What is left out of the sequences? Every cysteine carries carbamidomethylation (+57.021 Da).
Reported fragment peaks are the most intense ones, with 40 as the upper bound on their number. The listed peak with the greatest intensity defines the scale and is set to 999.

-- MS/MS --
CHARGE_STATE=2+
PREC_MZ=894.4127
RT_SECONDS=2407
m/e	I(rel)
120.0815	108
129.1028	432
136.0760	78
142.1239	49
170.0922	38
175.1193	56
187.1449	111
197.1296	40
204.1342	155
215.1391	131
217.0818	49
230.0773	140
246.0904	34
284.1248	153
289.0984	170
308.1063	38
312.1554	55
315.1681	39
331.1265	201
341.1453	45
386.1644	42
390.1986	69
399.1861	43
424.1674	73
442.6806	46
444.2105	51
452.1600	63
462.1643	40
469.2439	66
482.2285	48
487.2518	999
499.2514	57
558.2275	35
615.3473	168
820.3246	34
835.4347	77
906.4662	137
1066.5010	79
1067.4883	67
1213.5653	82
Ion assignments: immonium F 120.0815, y_1-H2O 129.1028, immonium Y 136.0760, a_2 187.1449, b_2-H2O 197.1296, y_2 204.1342, b_2 215.1391, internal TD 217.0818, internal DN 230.0773, internal NM 246.0904, internal PGE 284.1248, internal CAG 289.0984, internal FC 308.1063, b_3-H2O 312.1554, y_3-H2O 315.1681, internal TDN 331.1265, internal PGEG 341.1453, y_4 390.1986, b_4 444.2105, internal CAGY 452.1600, internal TDNM 462.1643, y_5-H2O 469.2439, y_5 487.2518, b_5-NH3 558.2275, y_6 615.3473, y_8 835.4347, y_9 906.4662, y_10 1066.5010, y_11 1213.5653
Proposed peptide: ITDNMFCAGYKPGEGK [99%]
Modifications: only the fixed ones; Elemental formula: C77H118N20O25S2; Monoisotopic mass: 1786.8018 Da; Precursor error: +5.0 ppm; From protein: Prothrombin (F2, P00735); Position in protein: 547-562; Observed mass: 1786.811 Da

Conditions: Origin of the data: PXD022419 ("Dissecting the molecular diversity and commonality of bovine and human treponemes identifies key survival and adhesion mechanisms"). Conditions of this sample: organism: Treponema sp. T19; material: cell pellet. enzyme=trypsin. Spectra from Q Exactive.